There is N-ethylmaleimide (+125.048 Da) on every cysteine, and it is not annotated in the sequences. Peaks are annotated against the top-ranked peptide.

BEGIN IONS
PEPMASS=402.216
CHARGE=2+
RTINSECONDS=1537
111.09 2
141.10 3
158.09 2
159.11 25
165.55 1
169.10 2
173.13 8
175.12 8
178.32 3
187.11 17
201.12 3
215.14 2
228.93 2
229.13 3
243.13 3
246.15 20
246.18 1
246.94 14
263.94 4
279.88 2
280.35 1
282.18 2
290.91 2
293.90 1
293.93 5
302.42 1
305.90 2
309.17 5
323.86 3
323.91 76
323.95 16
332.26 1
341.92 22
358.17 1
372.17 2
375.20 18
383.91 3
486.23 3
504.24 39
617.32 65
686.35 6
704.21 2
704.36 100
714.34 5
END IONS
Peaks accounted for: 158.09 [y1-17], 159.11 [a2], 169.10 [b2-18], 173.13 [internal-SL-28], 175.12 [y1], 187.11 [b2], 201.12 [internal-SL], 215.14 [internal-LE-28], 229.13 [y2-17], 243.13 [internal-LE], 246.15 [y2], 282.18 [b3-18], 309.17 [y5(2+)], 358.17 [y3-17], 372.17 [internal-LEE], 375.20 [y3], 486.23 [y4-18], 504.24 [y4], 617.32 [y5], 686.35 [y6-18], 704.36 [y6]
ID: VSLEEAR
ID confidence: confident
Theoretical neutral mass: 802.4185 Da | Matched intensity: 66% | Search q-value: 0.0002

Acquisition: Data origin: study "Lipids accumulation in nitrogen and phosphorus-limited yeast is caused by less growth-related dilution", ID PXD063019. Species in the dataset: Yarrowia lipolytica and Rhodotorula toruloides. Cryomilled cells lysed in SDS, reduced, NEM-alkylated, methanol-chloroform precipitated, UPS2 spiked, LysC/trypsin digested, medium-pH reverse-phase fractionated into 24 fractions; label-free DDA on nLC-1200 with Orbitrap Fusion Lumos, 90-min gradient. Conditions of this sample: strain: IFO0880; material: cells; method: label-free data-dependent acquisition, Orbitrap Fusion Lumos. Protease: trypsin. Ion dissociation was performed by HCD.